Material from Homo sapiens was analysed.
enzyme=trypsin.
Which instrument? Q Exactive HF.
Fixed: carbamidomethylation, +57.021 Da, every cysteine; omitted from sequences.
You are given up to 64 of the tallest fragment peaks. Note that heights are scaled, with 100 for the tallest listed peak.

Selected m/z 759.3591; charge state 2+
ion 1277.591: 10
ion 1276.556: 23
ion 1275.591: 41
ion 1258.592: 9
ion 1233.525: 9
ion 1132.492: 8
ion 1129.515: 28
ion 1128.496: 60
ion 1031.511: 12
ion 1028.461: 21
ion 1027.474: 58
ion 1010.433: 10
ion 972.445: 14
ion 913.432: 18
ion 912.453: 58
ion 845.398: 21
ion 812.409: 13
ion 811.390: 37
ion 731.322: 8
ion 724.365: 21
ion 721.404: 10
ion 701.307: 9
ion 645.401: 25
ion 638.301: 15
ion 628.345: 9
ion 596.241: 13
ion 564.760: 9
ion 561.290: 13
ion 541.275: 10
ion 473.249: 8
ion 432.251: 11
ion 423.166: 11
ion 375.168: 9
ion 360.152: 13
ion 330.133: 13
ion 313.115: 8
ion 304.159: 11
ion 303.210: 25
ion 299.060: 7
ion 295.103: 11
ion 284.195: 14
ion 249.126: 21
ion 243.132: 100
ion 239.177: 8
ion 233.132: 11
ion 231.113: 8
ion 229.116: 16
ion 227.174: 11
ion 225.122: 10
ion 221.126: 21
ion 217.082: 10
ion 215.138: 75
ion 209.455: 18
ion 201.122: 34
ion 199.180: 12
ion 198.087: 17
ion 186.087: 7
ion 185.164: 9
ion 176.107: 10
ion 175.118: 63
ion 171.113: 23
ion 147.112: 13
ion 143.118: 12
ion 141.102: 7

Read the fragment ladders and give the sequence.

Precursor m/z = 759.3591, charge = 2+, neutral mass = 1516.704 Da.

y series from the C-terminal end, starting value H2O + H+ (19.018):
y1 175.118: +156.100 = R
y2 303.210: +128.092 = K
y3 432.251: +129.041 = E
y4 561.290: +129.039 = E
y5 724.365: +163.075 = Y
y6 811.390: +87.025 = S
y7 912.453: +101.063 = T
y8 1027.474: +115.021 = D
y10 1275.591: +248.117 = a gap that fits F + T (order open)
What remains between the final y ion and the whole peptide (MH+)? 242.12 = a gap that fits E + L/I, or K + N, or N + Q (order open)

Sequence with mass gaps: {242.12}{248.117}DTSYEEKR.

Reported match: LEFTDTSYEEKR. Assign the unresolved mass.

The gap of 242.12 is LE, calculated 242.127.
The gap of 248.117 is FT, calculated 248.116.
The peptide's calculated mass is 1516.705 Da.

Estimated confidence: 0.99
Fragment matches: 175.118 y1, 303.210 y2, 432.251 y3, 561.290 y4, 724.365 y5, 811.390 y6, 912.453 y7, 1027.474 y8, 1128.496 y9, 564.760 y9++, 1275.591 y10, 638.301 y10++, 243.132 b2, 1010.433 y8-NH3, 225.122 b2-H2O, 215.138 a2, 217.082 int. TD